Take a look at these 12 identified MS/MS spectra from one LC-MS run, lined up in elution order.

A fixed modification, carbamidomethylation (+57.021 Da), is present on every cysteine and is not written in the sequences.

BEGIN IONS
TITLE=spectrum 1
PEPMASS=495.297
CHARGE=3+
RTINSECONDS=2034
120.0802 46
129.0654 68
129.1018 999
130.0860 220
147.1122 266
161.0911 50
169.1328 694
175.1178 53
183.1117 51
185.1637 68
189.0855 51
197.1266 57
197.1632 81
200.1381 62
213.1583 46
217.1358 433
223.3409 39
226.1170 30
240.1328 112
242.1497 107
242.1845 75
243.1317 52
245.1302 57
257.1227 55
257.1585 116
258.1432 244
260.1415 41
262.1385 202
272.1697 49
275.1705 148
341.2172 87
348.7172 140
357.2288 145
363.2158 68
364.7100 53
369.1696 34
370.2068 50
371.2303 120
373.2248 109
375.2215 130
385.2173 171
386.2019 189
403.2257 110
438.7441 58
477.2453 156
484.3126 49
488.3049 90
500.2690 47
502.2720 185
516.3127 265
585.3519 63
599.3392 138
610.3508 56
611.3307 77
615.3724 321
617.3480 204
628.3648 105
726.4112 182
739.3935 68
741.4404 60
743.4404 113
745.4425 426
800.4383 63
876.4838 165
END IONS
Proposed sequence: KLKEEIQVLQQK [99%]
Taxon: Mus musculus
Ion assignments: y1-18 at 129.10, y5 at 615.37, y1 at 147.11, y4 at 516.31, y2-17 at 258.14, y1-17 at 130.09, y3-17 at 386.20, y6-17 at 726.41, y3-18 at 385.22, y2 at 275.17, b6^2 at 371.23, y2-18 at 257.16, y6 at 743.44, y3 at 403.23, b5 at 628.36, int(IQV) at 341.22, b5-17 at 611.33, b2 at 242.18, b6 at 741.44, b5-18 at 610.35, int(LQQ) at 370.21, int(LKEE) at 500.27
Another precursor seems to contribute: LMKEILDK (2+), giving b2 at 245.13, y2 at 262.14, b3 at 373.22, y3 at 375.22, y4 at 488.30, y5 at 617.35, y6 at 745.44, y7 at 876.48

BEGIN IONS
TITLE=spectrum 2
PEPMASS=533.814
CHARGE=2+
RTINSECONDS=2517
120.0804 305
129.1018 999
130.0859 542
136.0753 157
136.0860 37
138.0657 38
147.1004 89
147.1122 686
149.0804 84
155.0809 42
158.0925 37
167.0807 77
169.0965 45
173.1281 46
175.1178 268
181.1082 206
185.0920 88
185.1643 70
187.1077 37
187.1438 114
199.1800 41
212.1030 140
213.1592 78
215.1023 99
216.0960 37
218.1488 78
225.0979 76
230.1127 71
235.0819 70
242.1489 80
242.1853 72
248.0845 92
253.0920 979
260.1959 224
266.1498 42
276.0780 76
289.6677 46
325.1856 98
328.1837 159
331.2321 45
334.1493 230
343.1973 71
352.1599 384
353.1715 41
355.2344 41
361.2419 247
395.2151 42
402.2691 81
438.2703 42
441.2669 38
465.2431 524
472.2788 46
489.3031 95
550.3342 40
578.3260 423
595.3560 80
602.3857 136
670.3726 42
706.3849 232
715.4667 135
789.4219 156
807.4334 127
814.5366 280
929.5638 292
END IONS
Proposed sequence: HDVLLQTLK [99%]
Taxon: Mus musculus
Ion assignments: y1-18 at 129.10, b2 at 253.09, y1 at 147.11, y1-17 at 130.09, b4 at 465.24, b5 at 578.33, b3 at 352.16, y8 at 929.56, y7 at 814.54, y3 at 361.24, b6 at 706.38, b3-18 at 334.15, y2 at 260.20, int(DVL) at 328.18, b7-18 at 789.42, int(QT-18) at 212.10, y5 at 602.39, y6 at 715.47, b7 at 807.43, int(DV) at 215.10, int(LQT-18) at 325.19, y4 at 489.30, int(LQ) at 242.15, int(VL) at 213.16, a2 at 225.10, y2-18 at 242.19, int(LQT) at 343.20, int(QT) at 230.11, b2-18 at 235.08, int(VL-28) at 185.16, b5^2 at 289.67, y4-17 at 472.28, b7-18^2 at 395.22, int(LLQ) at 355.23, a5 at 550.33, int(DVLL) at 441.27, int(DV-28) at 187.11

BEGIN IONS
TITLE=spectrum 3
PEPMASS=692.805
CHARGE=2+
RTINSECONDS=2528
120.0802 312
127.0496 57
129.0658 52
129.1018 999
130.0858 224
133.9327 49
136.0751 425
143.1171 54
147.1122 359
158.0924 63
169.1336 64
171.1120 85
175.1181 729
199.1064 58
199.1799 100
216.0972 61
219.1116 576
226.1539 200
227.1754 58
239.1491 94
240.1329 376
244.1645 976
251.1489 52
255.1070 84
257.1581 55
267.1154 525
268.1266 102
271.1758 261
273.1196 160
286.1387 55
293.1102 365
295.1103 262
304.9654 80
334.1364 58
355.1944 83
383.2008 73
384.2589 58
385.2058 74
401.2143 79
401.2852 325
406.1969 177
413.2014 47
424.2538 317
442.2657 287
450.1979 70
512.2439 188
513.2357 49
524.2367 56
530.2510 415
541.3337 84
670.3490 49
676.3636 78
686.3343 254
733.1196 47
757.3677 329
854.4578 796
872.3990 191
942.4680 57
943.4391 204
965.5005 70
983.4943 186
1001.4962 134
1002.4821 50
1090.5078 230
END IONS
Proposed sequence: YMFADAPNHYR [99%]
Taxon: Mus musculus
Ion assignments: y1 at 175.12, a2 at 267.12, immonium Y at 136.08, y6 at 757.37, immonium F at 120.08, b2 at 295.11, y5 at 686.33, y9 at 1090.51, y8 at 943.44, y7 at 872.40, y1-17 at 158.09, int(FAD) at 334.14

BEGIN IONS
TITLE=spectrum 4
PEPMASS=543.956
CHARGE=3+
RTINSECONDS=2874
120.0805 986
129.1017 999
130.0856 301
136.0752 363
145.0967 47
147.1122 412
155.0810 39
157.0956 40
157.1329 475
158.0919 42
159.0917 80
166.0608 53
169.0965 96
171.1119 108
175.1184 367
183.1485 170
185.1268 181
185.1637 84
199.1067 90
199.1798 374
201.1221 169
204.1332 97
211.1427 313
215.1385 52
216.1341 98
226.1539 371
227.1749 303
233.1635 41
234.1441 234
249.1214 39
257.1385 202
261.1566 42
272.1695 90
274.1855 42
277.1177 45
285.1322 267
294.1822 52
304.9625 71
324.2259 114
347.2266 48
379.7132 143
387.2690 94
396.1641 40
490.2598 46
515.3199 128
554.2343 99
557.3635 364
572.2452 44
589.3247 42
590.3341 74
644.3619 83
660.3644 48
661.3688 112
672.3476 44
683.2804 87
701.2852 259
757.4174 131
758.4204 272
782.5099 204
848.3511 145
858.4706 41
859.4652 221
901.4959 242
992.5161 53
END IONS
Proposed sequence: HFEGTEFPKPLISK [99%]
Taxon: Mus musculus
Ion assignments: y1-18 at 129.10, immonium F at 120.08, y1 at 147.11, y5 at 557.36, y1-17 at 130.09, b2 at 285.13, b6 at 701.29, y2 at 234.14, y7 at 782.51, a2 at 257.14, b7 at 848.35, int(PLI) at 324.23, b5-18 at 554.23, y2-18 at 216.13, b6-18 at 683.28, y3 at 347.23, b5 at 572.25, b3-18 at 396.16

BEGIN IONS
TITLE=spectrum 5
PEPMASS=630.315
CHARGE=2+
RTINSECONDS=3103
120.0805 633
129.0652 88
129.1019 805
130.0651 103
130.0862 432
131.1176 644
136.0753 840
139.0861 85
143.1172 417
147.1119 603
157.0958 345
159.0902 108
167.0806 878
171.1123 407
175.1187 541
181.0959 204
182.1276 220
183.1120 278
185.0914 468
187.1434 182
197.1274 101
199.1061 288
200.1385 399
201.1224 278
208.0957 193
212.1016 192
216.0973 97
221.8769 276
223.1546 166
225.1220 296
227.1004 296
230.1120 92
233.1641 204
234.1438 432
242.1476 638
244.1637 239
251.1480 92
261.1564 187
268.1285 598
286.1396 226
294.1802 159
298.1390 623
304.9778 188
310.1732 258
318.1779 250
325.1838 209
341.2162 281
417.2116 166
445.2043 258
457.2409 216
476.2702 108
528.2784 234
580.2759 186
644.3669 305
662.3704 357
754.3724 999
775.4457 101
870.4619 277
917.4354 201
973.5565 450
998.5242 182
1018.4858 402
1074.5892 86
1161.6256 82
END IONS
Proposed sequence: IQTYPEAFYK [99%]
Taxon: Mus musculus
Ion assignments: y6 at 754.37, immonium Y at 136.08, y1-18 at 129.10, b2 at 242.15, immonium F at 120.08, int(PEA) at 298.14, y1 at 147.11, y1-17 at 130.09, y8 at 1018.49, b2-17 at 225.12, y2 at 310.17, int(PEAF) at 445.20, y4 at 528.28, y3 at 457.24, b3-18 at 325.18, y7 at 917.44

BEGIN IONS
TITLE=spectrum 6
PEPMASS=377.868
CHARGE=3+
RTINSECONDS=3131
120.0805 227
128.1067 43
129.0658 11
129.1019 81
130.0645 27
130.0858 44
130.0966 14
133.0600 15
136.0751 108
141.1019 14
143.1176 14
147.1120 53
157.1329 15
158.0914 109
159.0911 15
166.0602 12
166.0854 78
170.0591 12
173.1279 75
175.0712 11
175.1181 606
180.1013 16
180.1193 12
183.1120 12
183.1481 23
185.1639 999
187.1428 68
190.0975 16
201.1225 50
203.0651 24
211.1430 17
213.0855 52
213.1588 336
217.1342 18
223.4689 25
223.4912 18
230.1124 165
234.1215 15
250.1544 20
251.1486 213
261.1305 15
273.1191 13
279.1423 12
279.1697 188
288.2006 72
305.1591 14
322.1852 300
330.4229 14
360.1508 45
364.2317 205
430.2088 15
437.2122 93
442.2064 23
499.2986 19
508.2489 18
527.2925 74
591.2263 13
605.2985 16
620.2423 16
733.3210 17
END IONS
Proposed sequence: LHLYPADFR [99%]
Ion assignments: y1 at 175.12, y2 at 322.19, immonium F at 120.08, b2 at 251.15, b3 at 364.23, y1-17 at 158.09, immonium Y at 136.08, y3 at 437.21, b4 at 527.29, a4 at 499.30, y4 at 508.25, y5 at 605.30, y2-17 at 305.16

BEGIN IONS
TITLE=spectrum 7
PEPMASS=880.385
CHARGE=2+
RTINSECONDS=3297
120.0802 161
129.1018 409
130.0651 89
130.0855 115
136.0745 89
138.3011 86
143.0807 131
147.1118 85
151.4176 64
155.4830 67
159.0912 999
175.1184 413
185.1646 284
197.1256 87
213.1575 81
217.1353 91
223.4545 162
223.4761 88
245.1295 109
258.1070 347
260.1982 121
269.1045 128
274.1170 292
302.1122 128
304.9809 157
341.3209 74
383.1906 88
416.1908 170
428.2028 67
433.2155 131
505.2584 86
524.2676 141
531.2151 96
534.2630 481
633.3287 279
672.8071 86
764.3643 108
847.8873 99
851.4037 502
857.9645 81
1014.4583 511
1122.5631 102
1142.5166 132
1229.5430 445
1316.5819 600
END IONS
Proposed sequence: AADWSSQYSMVTGNSR [99%]
Taxon: Mus musculus
Ion assignments: immonium W at 159.09, y12 at 1316.58, y9 at 1014.46, y8 at 851.40, y5 at 534.26, y11 at 1229.54, y1 at 175.12, b3 at 258.11, int(WS) at 274.12, y6 at 633.33, y4-17 at 416.19, y10 at 1142.52, b2 at 143.08, y4 at 433.22, int(DW) at 302.11, y7 at 764.36, b5 at 531.22, immonium Y at 136.07

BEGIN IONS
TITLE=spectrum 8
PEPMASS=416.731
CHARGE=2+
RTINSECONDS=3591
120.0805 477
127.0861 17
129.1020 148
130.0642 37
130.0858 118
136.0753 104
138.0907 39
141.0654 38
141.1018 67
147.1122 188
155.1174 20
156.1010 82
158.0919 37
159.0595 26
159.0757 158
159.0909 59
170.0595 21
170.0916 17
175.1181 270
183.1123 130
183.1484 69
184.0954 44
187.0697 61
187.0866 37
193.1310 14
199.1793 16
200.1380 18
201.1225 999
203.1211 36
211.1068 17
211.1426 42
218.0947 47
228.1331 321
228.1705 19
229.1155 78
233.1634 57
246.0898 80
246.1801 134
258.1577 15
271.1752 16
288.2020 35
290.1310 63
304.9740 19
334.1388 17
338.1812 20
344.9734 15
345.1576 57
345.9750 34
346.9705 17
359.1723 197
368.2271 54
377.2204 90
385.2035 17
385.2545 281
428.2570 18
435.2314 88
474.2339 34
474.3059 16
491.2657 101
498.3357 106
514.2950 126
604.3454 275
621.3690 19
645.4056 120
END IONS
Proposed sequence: DLLNMVK [99%]
Ion assignments: a2 at 201.12, y5 at 604.35, int(LNM) at 359.17, y1 at 147.11, y1-18 at 129.10, y2 at 246.18, y1-17 at 130.09, y4 at 491.27, y3 at 377.22, b2 at 229.12, int(NMV) at 345.16, y4-17 at 474.23, y2-18 at 228.17, b2-18 at 211.11

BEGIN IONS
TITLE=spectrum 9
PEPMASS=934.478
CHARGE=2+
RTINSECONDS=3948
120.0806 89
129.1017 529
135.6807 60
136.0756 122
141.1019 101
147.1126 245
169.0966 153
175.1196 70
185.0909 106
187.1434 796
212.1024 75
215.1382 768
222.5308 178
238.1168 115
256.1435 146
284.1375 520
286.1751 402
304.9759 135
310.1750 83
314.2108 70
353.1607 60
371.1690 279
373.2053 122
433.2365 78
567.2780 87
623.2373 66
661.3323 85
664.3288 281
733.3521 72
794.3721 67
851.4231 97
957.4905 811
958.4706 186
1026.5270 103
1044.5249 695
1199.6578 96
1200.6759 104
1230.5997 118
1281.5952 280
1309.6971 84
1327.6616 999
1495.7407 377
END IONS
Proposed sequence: TLASPAPWSPANLEASGAK [99%]
Taxon: Mus musculus
Ion assignments: y13 at 1327.66, y10 at 957.49, a2 at 187.14, b2 at 215.14, y11 at 1044.52, y1-18 at 129.10, int(PW) at 284.14, b3 at 286.18, y15 at 1495.74, y13^2 at 664.33, int(PWS) at 371.17, y1 at 147.11, int(PA) at 169.10, int(PW-28) at 256.14, b4 at 373.21, y12 at 1230.60, int(SP) at 185.09, y11-18 at 1026.53, int(PA-28) at 141.10, y5 at 433.24, int(PWS-18) at 353.16

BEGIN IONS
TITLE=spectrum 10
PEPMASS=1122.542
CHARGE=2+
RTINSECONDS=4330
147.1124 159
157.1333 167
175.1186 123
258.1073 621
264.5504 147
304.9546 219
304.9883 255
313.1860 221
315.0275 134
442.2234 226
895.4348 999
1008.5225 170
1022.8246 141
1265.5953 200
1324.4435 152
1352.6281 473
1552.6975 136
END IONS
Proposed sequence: ALQEYSSISEQLPSTNFAMK [90%]
Ion assignments: y8 at 895.43, int(QE) at 258.11, y12 at 1352.63, b4 at 442.22, b3 at 313.19, y11 at 1265.60, y9 at 1008.52, a2 at 157.13, y1 at 147.11

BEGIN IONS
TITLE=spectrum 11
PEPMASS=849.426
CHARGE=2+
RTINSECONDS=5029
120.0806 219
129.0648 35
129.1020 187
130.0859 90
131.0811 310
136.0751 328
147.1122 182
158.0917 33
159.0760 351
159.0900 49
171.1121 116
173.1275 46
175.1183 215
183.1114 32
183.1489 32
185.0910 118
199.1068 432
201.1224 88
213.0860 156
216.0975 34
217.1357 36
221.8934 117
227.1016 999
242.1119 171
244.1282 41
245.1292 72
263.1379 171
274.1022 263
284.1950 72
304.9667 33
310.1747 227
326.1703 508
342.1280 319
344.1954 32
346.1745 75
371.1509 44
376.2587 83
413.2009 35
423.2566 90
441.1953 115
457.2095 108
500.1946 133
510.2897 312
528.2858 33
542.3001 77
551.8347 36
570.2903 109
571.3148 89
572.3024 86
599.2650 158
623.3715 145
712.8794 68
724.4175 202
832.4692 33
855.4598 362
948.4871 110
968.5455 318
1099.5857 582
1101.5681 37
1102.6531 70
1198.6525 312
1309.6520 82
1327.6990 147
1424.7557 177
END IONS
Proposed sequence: SADPEVMLMTLSLYK [99%]
Taxon: Mus musculus
Ion assignments: int(PE) at 227.10, y9 at 1099.59, int(PEV) at 326.17, int(PE-28) at 199.11, y7 at 855.46, b2 at 159.08, immonium Y at 136.08, int(DPE) at 342.13, y8 at 968.55, y10 at 1198.65, y4 at 510.29, a2 at 131.08, b3 at 274.10, y2 at 310.17, y6 at 724.42, y1-18 at 129.10, y1 at 147.11, y12 at 1424.76, b6 at 599.27, int(DP) at 213.09, y11 at 1327.70, y5 at 623.37, b5 at 500.19, int(DP-28) at 185.09, int(DPEV) at 441.20, int(PEVML) at 570.29, int(PEVM) at 457.21, y3 at 423.26, y1-17 at 130.09, int(LS) at 201.12, int(ML) at 245.13, y12^2 at 712.88, int(LS-28) at 173.13, b4 at 371.15, int(ML-28) at 217.14, int(LS-18) at 183.11

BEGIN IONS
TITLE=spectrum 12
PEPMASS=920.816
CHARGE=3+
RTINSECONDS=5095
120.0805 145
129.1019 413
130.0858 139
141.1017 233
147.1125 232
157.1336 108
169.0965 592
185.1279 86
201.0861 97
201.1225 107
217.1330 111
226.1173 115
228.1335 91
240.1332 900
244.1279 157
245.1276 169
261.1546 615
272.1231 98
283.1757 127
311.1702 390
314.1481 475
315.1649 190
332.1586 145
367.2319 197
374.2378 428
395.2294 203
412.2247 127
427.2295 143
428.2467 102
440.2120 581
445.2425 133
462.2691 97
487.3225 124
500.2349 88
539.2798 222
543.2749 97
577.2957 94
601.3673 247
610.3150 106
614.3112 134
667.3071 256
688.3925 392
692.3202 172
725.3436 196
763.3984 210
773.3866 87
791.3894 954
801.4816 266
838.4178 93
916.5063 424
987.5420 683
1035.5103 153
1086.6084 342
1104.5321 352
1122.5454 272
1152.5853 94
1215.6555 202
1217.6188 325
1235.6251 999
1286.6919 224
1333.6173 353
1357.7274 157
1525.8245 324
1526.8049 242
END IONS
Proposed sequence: KYAVDDVPFSIPAAAEVADLSNIINK [99%]
Taxon: Mus musculus
Ion assignments: b11 at 1235.63, b7 at 791.39, int(PAA) at 240.13, y9 at 987.54, y2 at 261.15, int(PA) at 169.10, int(PAAAE) at 440.21, int(PFS-18) at 314.15, y3 at 374.24, y8 at 916.51, y1-18 at 129.10, y6 at 688.39, int(PAAA) at 311.17, b10-18 at 1104.53, y10 at 1086.61, b11-18 at 1217.62, y15 at 1525.82, b10 at 1122.55, y7 at 801.48, y5 at 601.37, int(PA-28) at 141.10, y1 at 147.11, y12 at 1286.69, int(PAAAEV) at 539.28, a7 at 763.40, y11 at 1215.66, int(LSN) at 315.16, b6 at 692.32, int(PF) at 245.13, y13 at 1357.73, y2-17 at 244.13, b9 at 1035.51, int(PFS) at 332.16, immonium F at 120.08, y1-17 at 130.09, b4-17 at 445.24, y4 at 487.32, int(PF-28) at 217.13, int(SI) at 201.12, int(LSNI) at 428.25, int(AAE) at 272.12, b4 at 462.27, int(AE) at 201.09, b5 at 577.30, int(NI) at 228.13

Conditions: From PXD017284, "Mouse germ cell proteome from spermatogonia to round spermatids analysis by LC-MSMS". The biological source of the sample is Mus musculus. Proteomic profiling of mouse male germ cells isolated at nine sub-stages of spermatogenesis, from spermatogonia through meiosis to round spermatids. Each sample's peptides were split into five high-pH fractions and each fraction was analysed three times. Recorded for this sample: material: male germ cells; fraction: fraction 3. Proteins were proteolysed with trypsin. Mass spectrometer: Q Exactive HF. Fragmentation method: HCD.